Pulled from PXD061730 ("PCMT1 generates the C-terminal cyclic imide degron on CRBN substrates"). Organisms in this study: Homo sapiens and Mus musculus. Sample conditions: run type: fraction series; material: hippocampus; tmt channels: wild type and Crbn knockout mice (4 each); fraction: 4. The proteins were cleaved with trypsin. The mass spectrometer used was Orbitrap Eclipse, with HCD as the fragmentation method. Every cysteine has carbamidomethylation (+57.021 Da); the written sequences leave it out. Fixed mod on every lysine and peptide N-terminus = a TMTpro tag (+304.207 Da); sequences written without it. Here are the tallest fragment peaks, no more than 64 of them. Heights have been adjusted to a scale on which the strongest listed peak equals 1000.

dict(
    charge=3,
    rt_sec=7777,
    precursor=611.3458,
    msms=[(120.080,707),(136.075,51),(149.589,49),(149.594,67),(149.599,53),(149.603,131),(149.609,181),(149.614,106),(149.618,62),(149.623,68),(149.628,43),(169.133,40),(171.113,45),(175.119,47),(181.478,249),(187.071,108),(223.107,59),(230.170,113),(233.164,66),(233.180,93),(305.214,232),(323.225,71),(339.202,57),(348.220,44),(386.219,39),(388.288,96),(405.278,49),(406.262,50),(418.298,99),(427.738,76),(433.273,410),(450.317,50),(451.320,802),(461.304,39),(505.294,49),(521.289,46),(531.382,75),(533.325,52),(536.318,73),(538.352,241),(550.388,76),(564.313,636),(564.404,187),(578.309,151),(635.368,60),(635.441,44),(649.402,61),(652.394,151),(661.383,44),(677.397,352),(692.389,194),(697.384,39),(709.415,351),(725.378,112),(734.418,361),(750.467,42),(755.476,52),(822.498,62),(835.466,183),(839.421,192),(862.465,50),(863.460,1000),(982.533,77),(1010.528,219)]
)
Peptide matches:
1. QMIGEFLGNSK, 99%
Formula: C69[13C]14H136N16[15N]4O23S | Precursor error: -0.2 ppm
Peaks accounted for: 120.080: immonium F, 171.113: int(IG), 187.071: int(GE), 305.214: cleaved tag, 405.278: a1, 433.273: b1, 451.320: y1, 536.318: a2, 538.352: y2, 564.313: b2, 635.368: y3-NH3, 649.402: a3, 652.394: y3, 677.397: b3, 692.389: y4-NH3, 709.415: y4, 734.418: b4, 822.498: y5, 835.466: a5, 863.460: b5, 982.533: a6, 1010.528: b6